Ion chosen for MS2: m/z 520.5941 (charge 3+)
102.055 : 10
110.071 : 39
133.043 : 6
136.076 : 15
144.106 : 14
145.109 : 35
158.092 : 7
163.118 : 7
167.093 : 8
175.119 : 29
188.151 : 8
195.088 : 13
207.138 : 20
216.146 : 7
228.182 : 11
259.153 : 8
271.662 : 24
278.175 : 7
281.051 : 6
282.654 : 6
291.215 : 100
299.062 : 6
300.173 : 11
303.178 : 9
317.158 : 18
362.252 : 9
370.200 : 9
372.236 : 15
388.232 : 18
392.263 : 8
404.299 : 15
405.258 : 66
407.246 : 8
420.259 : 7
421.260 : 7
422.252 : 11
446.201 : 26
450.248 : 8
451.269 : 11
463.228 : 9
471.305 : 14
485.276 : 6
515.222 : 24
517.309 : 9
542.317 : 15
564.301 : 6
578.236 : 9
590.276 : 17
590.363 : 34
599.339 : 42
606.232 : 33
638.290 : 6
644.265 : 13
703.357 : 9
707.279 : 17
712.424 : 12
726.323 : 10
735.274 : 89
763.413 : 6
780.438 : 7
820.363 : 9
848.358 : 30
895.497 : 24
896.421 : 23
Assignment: [iTRAQ4plex]-GDEC[Carbamidomethyl]ELLGHNK[iTRAQ4plex] (99%)
PTMs: an iTRAQ 4-plex tag on the N-terminus, carbamidomethylation on C4 and an iTRAQ 4-plex tag on K11
Elemental formula: C59[13C]6H106N18[15N]2O22S
Theoretical neutral mass: 1558.7653 Da
Mass error: -3.1 ppm
Explained intensity: 56%
Protein: Elongation factor Tu, mitochondrial (Tufm, Q8BFR5)
Observed mass: 1558.760 Da
Order not fixed by the main ion series: G1-D2
Annotated peaks:
102.055 : 10 <imm E>
110.071 : 39 <imm H>
133.043 : 6 <imm C(cam)>
136.076 : 15 <none>
144.106 : 14 <none>
145.109 : 35 <cleaved tag>
158.092 : 7 <none>
163.118 : 7 <none>
167.093 : 8 <internal-GH-CO>
175.119 : 29 <none>
188.151 : 8 <none>
195.088 : 13 <internal-GH>
207.138 : 20 <none>
216.146 : 7 <none>
228.182 : 11 <none>
259.153 : 8 <none>
271.662 : 24 <y3++>
278.175 : 7 <none>
281.051 : 6 <none>
282.654 : 6 <none>
291.215 : 100 <y1>
299.062 : 6 <none>
300.173 : 11 <y4++>
303.178 : 9 <none>
317.158 : 18 <b2>
362.252 : 9 <none>
370.200 : 9 <none>
372.236 : 15 <none>
388.232 : 18 <y2-NH3>
392.263 : 8 <none>
404.299 : 15 <none>
405.258 : 66 <y2>
407.246 : 8 <none>
420.259 : 7 <none>
421.260 : 7 <none>
422.252 : 11 <none>
446.201 : 26 <b3>
450.248 : 8 <none>
451.269 : 11 <none>
463.228 : 9 <none>
471.305 : 14 <none>
485.276 : 6 <none>
515.222 : 24 <none>
517.309 : 9 <none>
542.317 : 15 <y3>
564.301 : 6 <none>
578.236 : 9 <a4>
590.276 : 17 <none>
590.363 : 34 <none>
599.339 : 42 <y4>
606.232 : 33 <b4>
638.290 : 6 <none>
644.265 : 13 <none>
703.357 : 9 <none>
707.279 : 17 <a5>
712.424 : 12 <y5>
726.323 : 10 <none>
735.274 : 89 <b5>
763.413 : 6 <none>
780.438 : 7 <none>
820.363 : 9 <a6>
848.358 : 30 <b6>
895.497 : 24 <none>
896.421 : 23 <none>

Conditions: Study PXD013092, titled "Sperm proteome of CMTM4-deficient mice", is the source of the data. Sample: Mus musculus. Sample conditions: material: sperm; itraq mix: Cmtm4 knockout and wild type. Enzyme used for proteolysis: trypsin. Spectrometer: Q Exactive.